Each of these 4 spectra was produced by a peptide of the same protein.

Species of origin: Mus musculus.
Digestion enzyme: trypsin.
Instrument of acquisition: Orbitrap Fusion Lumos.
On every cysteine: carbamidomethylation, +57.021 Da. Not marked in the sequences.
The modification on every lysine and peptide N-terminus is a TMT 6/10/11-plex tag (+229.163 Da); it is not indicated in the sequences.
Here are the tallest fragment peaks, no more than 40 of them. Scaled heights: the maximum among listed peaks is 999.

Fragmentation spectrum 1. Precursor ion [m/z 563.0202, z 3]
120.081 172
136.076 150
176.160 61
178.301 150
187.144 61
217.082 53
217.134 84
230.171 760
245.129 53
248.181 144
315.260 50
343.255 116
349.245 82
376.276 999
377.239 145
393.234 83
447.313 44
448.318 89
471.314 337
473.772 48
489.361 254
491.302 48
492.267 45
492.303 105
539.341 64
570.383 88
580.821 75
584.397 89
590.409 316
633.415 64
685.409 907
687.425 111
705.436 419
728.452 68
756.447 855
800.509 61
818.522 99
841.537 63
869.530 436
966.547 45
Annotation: 217.082 = DT internal | 230.171 = cleaved tag | 315.260 = a1 | 343.255 = b1 | 376.276 = y1 | 471.314 = b2 | 489.361 = y2 | 570.383 = b3 | 590.409 = y3 | 685.409 = b4 | 687.425 = y4-H2O | 705.436 = y4 | 728.452 = a5 | 756.447 = b5 | 800.509 = y5-H2O | 818.522 = y5 | 841.537 = a6 | 869.530 = b6
Proposed peptide: LQVDALIDTIK - 0.99

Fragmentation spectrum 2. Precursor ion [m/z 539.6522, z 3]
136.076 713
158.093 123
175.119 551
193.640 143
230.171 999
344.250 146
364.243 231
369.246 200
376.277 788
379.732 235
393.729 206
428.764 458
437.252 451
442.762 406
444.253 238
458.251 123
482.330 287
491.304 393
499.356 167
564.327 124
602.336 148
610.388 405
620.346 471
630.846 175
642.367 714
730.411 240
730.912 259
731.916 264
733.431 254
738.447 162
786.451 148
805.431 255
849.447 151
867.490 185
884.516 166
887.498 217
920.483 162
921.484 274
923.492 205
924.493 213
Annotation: 193.640 = b1(2+) | 230.171 = cleaved tag | 376.277 = y1 | 442.762 = b5(2+) | 482.330 = b2-NH3 | 491.304 = y2 | 499.356 = b2 | 602.336 = y3-H2O | 610.388 = b3-NH3 | 620.346 = y3 | 733.431 = y4 | 738.447 = b4-NH3 | 867.490 = b5-NH3 | 884.516 = b5
Proposed peptide: RLQQELEDK - 0.99

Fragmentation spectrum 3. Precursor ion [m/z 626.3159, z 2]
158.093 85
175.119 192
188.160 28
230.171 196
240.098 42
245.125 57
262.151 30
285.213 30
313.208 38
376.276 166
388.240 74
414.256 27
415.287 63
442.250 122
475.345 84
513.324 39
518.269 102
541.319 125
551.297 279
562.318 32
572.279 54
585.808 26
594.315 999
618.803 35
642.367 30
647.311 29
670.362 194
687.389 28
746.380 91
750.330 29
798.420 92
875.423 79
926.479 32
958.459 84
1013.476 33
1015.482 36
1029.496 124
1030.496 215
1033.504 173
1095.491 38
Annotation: 158.093 = y1-NH3 | 175.119 = y1 | 230.171 = cleaved tag | 245.125 = y2-NH3 | 262.151 = y2 | 442.250 = b2-CH4SO | 518.269 = y4 | 541.319 = b3-CH4SO | 594.315 = precursor-CH4SO(2+) | 647.311 = y5 | 670.362 = b4-CH4SO | 746.380 = y6 | 798.420 = b5-CH4SO | 875.423 = y7 | 926.479 = b6-CH4SO
Proposed peptide: M(+15.99)EVEQQSR - 0.99

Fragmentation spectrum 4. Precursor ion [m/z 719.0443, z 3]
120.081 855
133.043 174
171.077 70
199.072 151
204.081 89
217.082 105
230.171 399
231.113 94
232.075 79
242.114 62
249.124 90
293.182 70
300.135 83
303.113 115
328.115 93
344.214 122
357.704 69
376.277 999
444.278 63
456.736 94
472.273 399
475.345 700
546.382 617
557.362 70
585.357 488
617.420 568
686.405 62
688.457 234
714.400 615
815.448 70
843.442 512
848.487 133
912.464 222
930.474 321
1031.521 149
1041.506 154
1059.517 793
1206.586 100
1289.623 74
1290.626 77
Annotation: 120.081 = Imm-F | 133.043 = Imm-C(cam) | 199.072 = ES-H2O internal | 204.081 = CA-CO internal | 217.082 = ES internal | 230.171 = cleaved tag | 231.113 = FT-H2O internal | 232.075 = CA internal | 249.124 = FT internal | 303.113 = CAA internal | 344.214 = b1 | 376.277 = y1 | 444.278 = a2 | 472.273 = b2 | 475.345 = y2 | 546.382 = y3 | 557.362 = a3 | 585.357 = b3 | 617.420 = y4 | 686.405 = a4 | 688.457 = y5 | 714.400 = b4 | 815.448 = a5 | 843.442 = b5 | 848.487 = y6 | 912.464 = b6-H2O | 930.474 = b6 | 1031.521 = a7 | 1041.506 = b7-H2O | 1059.517 = b7 | 1206.586 = b8 | 1289.623 = b9-H2O | 1290.626 = b9-H2O 13C
Proposed peptide: NQLEESEFTCAAAVK - 0.99

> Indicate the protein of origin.
Unconventional myosin-XVIIIa (Myo18a, Q9JMH9).